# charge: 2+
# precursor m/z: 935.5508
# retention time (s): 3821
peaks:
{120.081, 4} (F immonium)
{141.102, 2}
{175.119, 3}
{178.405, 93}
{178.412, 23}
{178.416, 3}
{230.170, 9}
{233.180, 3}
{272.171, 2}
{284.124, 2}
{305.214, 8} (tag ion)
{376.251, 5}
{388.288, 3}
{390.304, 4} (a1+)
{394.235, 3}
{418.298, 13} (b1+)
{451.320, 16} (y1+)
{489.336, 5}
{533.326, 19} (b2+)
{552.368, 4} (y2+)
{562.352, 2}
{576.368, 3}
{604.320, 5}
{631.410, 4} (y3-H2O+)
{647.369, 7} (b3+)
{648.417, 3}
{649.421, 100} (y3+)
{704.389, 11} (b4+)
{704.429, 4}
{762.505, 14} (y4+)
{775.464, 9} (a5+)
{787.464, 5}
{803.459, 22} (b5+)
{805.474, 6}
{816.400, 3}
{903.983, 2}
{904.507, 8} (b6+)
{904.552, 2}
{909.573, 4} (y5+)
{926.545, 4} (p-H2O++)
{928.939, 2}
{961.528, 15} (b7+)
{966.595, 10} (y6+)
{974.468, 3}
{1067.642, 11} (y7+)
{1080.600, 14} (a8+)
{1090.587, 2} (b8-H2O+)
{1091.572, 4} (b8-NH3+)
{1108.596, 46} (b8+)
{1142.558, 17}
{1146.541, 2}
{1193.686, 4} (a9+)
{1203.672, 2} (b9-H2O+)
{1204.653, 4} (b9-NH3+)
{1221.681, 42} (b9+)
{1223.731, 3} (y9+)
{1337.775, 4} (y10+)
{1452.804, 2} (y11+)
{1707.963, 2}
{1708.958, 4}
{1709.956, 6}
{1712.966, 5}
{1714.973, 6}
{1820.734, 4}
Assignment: [TMTpro]-LDNGVTGFIPTK[TMTpro]
Confidence: very high, 99%
Modified residues: a TMTpro tag on the N-terminus and a TMTpro tag on K12 | Formula: C73[13C]14H142N16[15N]4O24 | Backbone bonds with an ion: 11 of 11 | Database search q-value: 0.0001 | Source protein: Transcription elongation factor SPT6 (SUPT6H, Q7KZ85) | Taxon: Homo sapiens | Neutral mass: 1869.087 Da | Order not shown by the fragments: none

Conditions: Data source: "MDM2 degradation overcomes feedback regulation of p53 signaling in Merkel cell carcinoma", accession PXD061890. Sample species: Homo sapiens. Cleavage enzyme: trypsin. Spectra were recorded on Orbitrap Fusion Lumos using HCD fragmentation.